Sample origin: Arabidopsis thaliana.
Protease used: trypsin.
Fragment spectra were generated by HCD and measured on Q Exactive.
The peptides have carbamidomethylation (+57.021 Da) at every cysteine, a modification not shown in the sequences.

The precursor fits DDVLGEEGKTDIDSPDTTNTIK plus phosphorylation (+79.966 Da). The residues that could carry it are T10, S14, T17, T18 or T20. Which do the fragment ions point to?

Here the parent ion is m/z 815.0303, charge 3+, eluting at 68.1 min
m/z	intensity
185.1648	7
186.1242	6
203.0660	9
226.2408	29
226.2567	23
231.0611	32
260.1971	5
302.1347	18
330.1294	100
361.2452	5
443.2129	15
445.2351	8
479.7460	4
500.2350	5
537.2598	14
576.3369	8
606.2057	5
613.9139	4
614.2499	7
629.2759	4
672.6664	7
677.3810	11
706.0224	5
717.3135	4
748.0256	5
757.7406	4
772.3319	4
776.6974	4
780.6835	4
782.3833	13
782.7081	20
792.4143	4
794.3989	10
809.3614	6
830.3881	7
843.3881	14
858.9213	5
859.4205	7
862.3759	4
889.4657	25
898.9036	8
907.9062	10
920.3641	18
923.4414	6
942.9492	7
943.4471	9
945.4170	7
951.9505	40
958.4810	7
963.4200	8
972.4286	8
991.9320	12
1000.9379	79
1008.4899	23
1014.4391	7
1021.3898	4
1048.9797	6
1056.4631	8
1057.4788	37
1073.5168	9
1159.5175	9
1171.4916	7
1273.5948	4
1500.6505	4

Ion evidence (y8^2 at 445.2351, y6 at 677.3810 and y8 at 889.4657) fits S14, not T17. Judged by y9 at 1056.4631, b11 at 1159.5175 and y10 at 1171.4916, the fit is to S14 and not to T10. Checked against y8^2 at 445.2351, y6 at 677.3810 and y8 at 889.4657: S14 fits, no fit for T18. The site turns out to be S14: DDVLGEEGKTDIDS[Phospho]PDTTNTIK.

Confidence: firm
Explained peaks: 260.1971 y2, 361.2452 y3, 576.3369 y5, 677.3810 y6, 792.4143 y7, 889.4657 y8, 445.2351 y8^2, 1056.4631 y9, 1171.4916 y10, 1500.6505 y13, 843.3881 y15^2, 907.9062 y16^2, 972.4286 y17^2, 1000.9379 y18^2, 1057.4788 y19^2, 231.0611 b2, 330.1294 b3, 443.2129 b4, 500.2350 b5, 629.2759 b6, 943.4471 b9, 1159.5175 b11, 958.4810 y9-98, 479.7460 y9-98^2, 1073.5168 y10-98, 537.2598 y10-98^2, 794.3989 y15-98^2, 858.9213 y16-98^2, 898.9036 y16-18^2, 923.4414 y17-98^2, 963.4200 y17-18^2, 951.9505 y18-98^2, 991.9320 y18-18^2, 1008.4899 y19-98^2, 1048.9797 y19-17^2, 203.0660 a2, 302.1347 a3, 809.3614 precursor-17^3, 186.1242 int. GK, 859.4205 y16-98^2+i